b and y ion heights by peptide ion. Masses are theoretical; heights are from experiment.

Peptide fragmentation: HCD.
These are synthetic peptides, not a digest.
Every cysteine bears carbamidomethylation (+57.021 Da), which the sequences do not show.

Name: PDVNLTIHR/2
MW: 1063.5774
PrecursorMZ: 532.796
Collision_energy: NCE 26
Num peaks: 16
175.119 29 y1
213.087 100 b2
312.155 32 b3
312.178 13 y2
377.222 6 y6(2+)
425.262 22 y3
426.198 28 b4
426.756 38 y7(2+)
484.270 18 y8(2+)
526.310 93 y4
539.282 22 b5
639.394 49 y5
753.437 99 y6
852.505 67 y7
890.473 11 b8
967.532 45 y8

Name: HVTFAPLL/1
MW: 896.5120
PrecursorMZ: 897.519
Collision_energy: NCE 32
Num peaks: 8
237.135 100 b2
245.186 4 y2
338.182 27 b3
342.239 36 y3
413.276 15 y4
485.251 29 b4
556.288 85 b5
766.425 8 b7

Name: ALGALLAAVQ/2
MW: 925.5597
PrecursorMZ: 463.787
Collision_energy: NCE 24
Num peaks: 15
147.076 100 y1
185.128 16 b2
242.150 12 b3
246.145 26 y2
313.187 11 b4
317.182 8 y3
388.219 15 y4
426.271 23 b5
501.303 5 y5
539.355 14 b6
610.392 15 b7
614.387 6 y6
681.429 27 b8
742.446 5 y8
780.498 8 b9

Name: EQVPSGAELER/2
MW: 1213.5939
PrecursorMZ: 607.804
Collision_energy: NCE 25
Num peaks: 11
258.108 28 b2
357.177 13 b3
417.246 1 y3
429.719 50 y8(2+)
479.254 8 y9(2+)
546.288 2 y4
617.325 1 y5
674.347 5 y6
761.379 5 y7
858.432 100 y8
957.500 12 y9

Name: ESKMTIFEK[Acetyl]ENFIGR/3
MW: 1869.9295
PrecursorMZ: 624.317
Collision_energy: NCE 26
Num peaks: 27
175.119 6 y1
232.140 52 y2
345.177 3 b3
345.224 36 y3
419.212 1 b7(2+)
453.246 31 y7(2+)
476.217 4 b4
492.293 34 y4
517.767 11 y8(2+)
568.786 4 b9(2+)
577.265 12 b5
591.301 25 y9(2+)
606.336 84 y5
633.308 1 b10(2+)
647.843 2 y10(2+)
690.349 31 b6
735.378 100 y6
763.863 7 b12(2+)
820.405 4 b13(2+)
827.935 4 y13(2+)
837.417 14 b7
871.451 3 y14(2+)
905.484 46 y7
966.460 15 b8
1034.526 28 y8
1136.566 4 b9
1181.595 6 y9

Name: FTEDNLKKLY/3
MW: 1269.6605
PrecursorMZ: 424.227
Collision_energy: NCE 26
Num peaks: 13
182.081 7 y1
249.123 6 b2
295.165 3 y2
389.745 4 y6(2+)
423.260 3 y3
447.258 9 y7(2+)
511.779 40 y8(2+)
545.301 1 b9(2+)
551.355 4 y4
562.303 100 y9(2+)
664.439 1 y5
778.482 1 y6
893.509 4 y7

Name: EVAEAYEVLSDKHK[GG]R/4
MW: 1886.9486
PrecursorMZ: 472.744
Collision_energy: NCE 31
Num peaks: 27
175.119 10 y1
229.118 10 b2
277.662 2 y3(2+)
300.155 3 b3
333.189 3 y7(3+)
341.709 12 y4(2+)
399.222 6 y5(2+)
417.257 11 y2
429.198 3 b4
442.738 60 y6(2+)
463.581 4 y10(3+)
487.260 3 y11(3+)
499.281 100 y7(2+)
500.235 7 b5
548.815 77 y8(2+)
554.316 23 y3
613.336 58 y9(2+)
663.298 4 b6
682.411 9 y4
694.868 34 y10(2+)
730.386 48 y11(2+)
792.341 2 b7
794.908 6 y12(2+)
797.438 7 y5
884.470 16 y6
997.554 6 y7
1096.622 2 y8

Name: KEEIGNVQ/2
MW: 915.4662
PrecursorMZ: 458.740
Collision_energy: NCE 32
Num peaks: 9
147.076 100 y1
246.145 22 y2
258.145 8 b2
387.187 11 b3
417.209 1 y4
500.271 16 b4
557.293 13 b5
671.336 35 b6
770.404 18 b7

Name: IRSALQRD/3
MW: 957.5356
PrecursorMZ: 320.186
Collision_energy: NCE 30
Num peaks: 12
134.045 2 y1
179.116 4 b3(2+)
214.634 2 b4(2+)
270.192 14 b2
290.146 17 y2
357.224 36 b3
418.204 99 y3
423.233 18 y7(2+)
428.262 100 b4
531.289 23 y4
541.346 7 b5
602.326 1 y5

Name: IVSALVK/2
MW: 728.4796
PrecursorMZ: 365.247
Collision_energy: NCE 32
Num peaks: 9
147.113 39 y1
213.160 19 b2
246.181 64 y2
300.192 1 b3
359.265 20 y3
371.229 45 b4
430.302 14 y4
517.334 100 y5
616.403 56 y6

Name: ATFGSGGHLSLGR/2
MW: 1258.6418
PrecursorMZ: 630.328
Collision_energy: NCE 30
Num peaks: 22
173.092 16 b2
175.119 10 y1
232.140 14 y2
341.703 6 y6(2+)
345.224 4 y3
370.214 3 y7(2+)
377.182 2 b4
398.725 9 y8(2+)
432.257 25 y4
442.241 15 y9(2+)
470.752 41 y10(2+)
544.286 100 y11(2+)
545.341 16 y5
594.810 27 y12(2+)
682.399 9 y6
715.316 7 b8
739.421 12 y7
796.442 32 y8
828.400 3 b9
883.474 29 y9
940.496 66 y10
1087.564 32 y11

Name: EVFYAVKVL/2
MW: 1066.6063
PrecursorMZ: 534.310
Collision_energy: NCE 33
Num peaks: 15
132.102 50 y1
229.118 100 b2
231.170 21 y2
346.721 12 y6(2+)
359.265 95 y3
376.187 21 b3
420.255 3 y7(2+)
458.334 42 y4
529.371 83 y5
539.250 6 b4
610.287 8 b5
692.434 59 y6
839.503 40 y7
936.519 6 b8
938.571 6 y8